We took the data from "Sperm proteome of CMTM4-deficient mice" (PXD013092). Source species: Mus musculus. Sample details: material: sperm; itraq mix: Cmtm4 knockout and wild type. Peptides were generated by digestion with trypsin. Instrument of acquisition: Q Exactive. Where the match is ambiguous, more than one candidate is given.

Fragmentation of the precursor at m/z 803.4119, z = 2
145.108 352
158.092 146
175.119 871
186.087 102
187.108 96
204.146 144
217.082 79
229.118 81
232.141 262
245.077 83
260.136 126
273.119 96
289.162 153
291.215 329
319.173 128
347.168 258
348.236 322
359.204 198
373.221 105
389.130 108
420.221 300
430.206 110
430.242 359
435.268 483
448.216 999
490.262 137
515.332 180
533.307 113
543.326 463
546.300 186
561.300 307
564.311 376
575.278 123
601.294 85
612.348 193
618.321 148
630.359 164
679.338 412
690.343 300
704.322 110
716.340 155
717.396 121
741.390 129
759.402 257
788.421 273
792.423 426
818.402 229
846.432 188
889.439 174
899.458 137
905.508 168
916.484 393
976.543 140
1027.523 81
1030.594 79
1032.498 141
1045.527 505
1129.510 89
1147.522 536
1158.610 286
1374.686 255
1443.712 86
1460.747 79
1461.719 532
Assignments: 175.12 = y1 +R, 490.26 = y4 +SLD, 618.32 = y5 +Q, 717.40 = y6 +V, 788.42 = y7 +A, 916.48 = y8 +Q, 1045.53 = y9 +E, 1158.61 = y10 +I, 1374.69 = y12 +SE, 232.14 = b1 +(itraq4)-S, 319.17 = b2 +S, 448.22 = b3 +E, 561.30 = b4 +I, 690.34 = b5 +E, 818.40 = b6 +Q, 889.44 = b7 +A, 158.09 = y1-17, 273.12 = y2-17, 601.29 = y5-17, 899.46 = y8-17, 1027.52 = y9-18, 679.34 = y12-17^2+, 430.21 = b3-18, 204.15 = a1, 420.22 = a3, 533.31 = a4, 217.08 = internal SE, 229.12 = internal LD, 145.11 = intact tag
Proposed peptide: (itraq4)-SSEIEQAVQSLDR 0.99
PTMs: an iTRAQ 4-plex tag on the N-terminus; Monoisotopic mass: 1604.8128 Da; From protein: Actin-related protein 2/3 complex subunit 5-like protein (Arpc5l, Q9D898); Residues: 90-102; Species: Mus musculus; Order not fixed by the main ion series: S10-D12